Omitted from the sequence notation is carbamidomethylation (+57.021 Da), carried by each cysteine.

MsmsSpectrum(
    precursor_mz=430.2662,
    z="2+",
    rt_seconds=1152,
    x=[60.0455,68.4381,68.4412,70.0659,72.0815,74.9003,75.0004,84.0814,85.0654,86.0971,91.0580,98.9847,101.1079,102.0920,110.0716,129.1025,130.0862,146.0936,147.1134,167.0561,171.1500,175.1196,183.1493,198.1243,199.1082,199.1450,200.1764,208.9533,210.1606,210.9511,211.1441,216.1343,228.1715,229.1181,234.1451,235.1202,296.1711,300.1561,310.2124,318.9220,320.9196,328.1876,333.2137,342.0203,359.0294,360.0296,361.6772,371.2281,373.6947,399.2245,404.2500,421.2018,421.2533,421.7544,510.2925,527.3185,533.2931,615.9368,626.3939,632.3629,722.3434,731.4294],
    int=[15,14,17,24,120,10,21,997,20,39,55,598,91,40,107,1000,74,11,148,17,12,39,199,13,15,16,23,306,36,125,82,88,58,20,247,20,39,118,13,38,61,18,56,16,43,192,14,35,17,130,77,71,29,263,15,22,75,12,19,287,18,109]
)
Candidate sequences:
- KVVEAVSK (almost certain)
PTMs: none
Mass error: +0.4 ppm
Protein match: Cysteine desulfurase IscS (iscS, Q9HXI8)
Location: 372-379
Organism: Pseudomonas aeruginosa
Fragment annotation: imm(S) at 60.0455, imm(V) at 72.0815, imm(K-NH3) at 84.0814, a1 at 101.1079, y1-H2O at 129.1025, y1-NH3 at 130.0862, y1 at 147.1134, a2 at 200.1764, b2-H2O at 210.1606, b2-NH3 at 211.1441, y2-H2O at 216.1343, b2 at 228.1715, y2 at 234.1451, int. VEA at 300.1561, b3-NH3 at 310.2124, int. VVE at 328.1876, y3 at 333.2137, int. VVEA at 399.2245, y4 at 404.2500, p-NH3++ at 421.7544, b5-NH3 at 510.2925, b5 at 527.3185, y5 at 533.2931, b6 at 626.3939, y6 at 632.3629, y7 at 731.4294

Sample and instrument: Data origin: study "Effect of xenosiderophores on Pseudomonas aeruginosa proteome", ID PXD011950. Organism of origin: Pseudomonas aeruginosa PAO1. The sample: strain: PAO1; material: cell lysate; medium: iron-starvation medium. The digest was prepared with trypsin. Mass spectrometer used: Q Exactive.